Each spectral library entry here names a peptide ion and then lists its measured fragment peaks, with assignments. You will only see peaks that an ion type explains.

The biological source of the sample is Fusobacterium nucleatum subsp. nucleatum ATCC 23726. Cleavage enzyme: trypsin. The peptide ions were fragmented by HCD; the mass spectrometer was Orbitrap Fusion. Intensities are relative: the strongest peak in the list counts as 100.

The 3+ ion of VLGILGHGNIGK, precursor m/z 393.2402
110.071:82 (immonium H)
129.102:62 (y1-H2O)
130.086:42 (y1-NH3)
147.113:42 (y1)
185.165:99 (a2)
186.124:14 (y2-H2O)
204.135:52 (y2)
213.160:17 (b2)
252.110:13 (int. GHG)
308.173:100 (int. LGH)
309.131:23 (int. HGN)
313.175:24 (y6 2+)
317.219:15 (y3)
341.686:17 (y7 2+)
366.153:29 (int. GHGN)
422.216:13 (int. HGNI)
488.284:50 (y5)
625.344:19 (y6)
682.365:33 (y7)
795.450:21 (y8)
Confidence: 99%

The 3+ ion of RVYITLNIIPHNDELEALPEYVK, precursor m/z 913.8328
246.182:12 (y2)
314.172:15 (int. LEA)
390.167:23 (int. PEY)
409.245:15 (y3)
464.190:11 (int. PHND)
593.233:13 (int. PHNDE)
633.374:12 (b5)
635.341:48 (y5)
746.459:14 (b6)
839.951:13 (b14 2+)
860.501:68 (b7)
945.590:46 (a8)
961.015:15 (b16 2+)
961.516:20 (b16 2+ 13C)
973.586:54 (b8)
996.533:19 (b17 2+)
997.035:27 (b17 2+ 13C)
1058.674:54 (a9)
1086.669:100 (b9)
1653.815:13 (y14)
Confidence: 99%

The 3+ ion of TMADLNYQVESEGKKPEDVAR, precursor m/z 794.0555
175.119:15 (y1)
205.101:100 (a2)
233.096:51 (b2)
345.225:37 (y3)
419.160:17 (b4)
668.341:16 (y6-H2O)
686.348:93 (y6)
722.377:17 (y13 2+)
786.404:14 (y14 2+)
814.443:30 (y7)
867.939:24 (y15 2+)
924.960:20 (y16 2+)
981.496:18 (y17 2+)
999.559:32 (y9)
1074.533:28 (y19 2+)
1215.632:28 (y11)
1344.676:41 (y12)
1443.745:25 (y13)
Confidence: 99%